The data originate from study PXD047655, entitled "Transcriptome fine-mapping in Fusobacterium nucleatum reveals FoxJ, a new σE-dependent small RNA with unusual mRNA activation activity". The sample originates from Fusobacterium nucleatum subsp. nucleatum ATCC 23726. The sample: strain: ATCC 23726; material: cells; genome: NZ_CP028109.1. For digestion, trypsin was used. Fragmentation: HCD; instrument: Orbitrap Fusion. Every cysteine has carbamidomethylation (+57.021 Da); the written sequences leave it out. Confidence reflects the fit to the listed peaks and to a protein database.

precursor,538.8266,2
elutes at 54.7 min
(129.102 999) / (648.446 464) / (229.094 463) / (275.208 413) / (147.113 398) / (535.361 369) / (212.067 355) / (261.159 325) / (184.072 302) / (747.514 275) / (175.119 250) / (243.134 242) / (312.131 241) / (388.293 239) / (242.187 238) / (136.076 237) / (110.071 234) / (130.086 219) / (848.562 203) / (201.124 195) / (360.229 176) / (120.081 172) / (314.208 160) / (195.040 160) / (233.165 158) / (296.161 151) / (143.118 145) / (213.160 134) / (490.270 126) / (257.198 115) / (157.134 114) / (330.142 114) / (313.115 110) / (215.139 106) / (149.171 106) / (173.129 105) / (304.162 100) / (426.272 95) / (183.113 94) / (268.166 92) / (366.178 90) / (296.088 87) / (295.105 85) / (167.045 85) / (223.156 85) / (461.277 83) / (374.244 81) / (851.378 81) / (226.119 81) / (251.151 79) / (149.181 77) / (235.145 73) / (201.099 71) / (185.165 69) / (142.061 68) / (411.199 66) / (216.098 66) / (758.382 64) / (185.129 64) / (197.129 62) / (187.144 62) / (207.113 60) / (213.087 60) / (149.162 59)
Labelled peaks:
y_1+ +K: 147.113
y_2+ +K: 275.208
y_3+ +L: 388.293
y_4+ +F: 535.361
y_5+ +I: 648.446
y_6+ +V: 747.514
y_7+ +T: 848.562
b_2+ +NN: 229.094
b_3+ +T: 330.142
y_1-H2O+: 129.102
y_1-NH3+: 130.086
y_2-H2O+: 257.198
b_2-NH3+: 212.067
b_3-H2O+: 312.131
b_3-NH3+: 313.115
b_4-H2O+: 411.199
a_2+: 201.099
internal TVI: 314.208
internal VIF: 360.229
internal IFL: 374.244
internal TVIF: 461.277
imm. F: 120.081
Proposed sequence: NNTVIFLKK, probability 99%
Mods: none
Formula: C50H85N13O13
Bonds covered: 7 of 8
Protein match: Putative UDP-3-O-[3-hydroxymyristoyl] glucosamine N-acyltransferase (lpxD2, D5RFG9)
Position in protein: 34-42
Species: Fusobacterium nucleatum
Precursor neutral mass: 1075.639 Da
Stretches of unproven order: none